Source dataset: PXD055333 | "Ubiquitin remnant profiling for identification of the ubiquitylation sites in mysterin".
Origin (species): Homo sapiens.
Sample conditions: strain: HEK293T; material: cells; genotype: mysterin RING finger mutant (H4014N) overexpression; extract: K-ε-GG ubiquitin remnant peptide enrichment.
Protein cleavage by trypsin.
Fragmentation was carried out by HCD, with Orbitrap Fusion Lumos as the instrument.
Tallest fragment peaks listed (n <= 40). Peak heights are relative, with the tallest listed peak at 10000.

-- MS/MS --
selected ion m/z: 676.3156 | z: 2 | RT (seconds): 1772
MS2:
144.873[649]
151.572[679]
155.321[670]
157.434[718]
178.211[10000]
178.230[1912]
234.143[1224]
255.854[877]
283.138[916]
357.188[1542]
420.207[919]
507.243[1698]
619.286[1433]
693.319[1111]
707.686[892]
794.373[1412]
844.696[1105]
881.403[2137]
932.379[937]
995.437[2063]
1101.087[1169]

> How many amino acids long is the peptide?
Length: 12 residues.

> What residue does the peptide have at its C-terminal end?
Lysine, i.e. K.

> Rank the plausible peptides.
GGK[GG]NSTWSGESK [99%]

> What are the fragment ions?
y2+ 234.143, y4+ 420.207, y5+ 507.243, y6+ 693.319, y7+ 794.373, y8+ 881.403, y9+ 995.437, y10++ 619.286, b3+ 357.188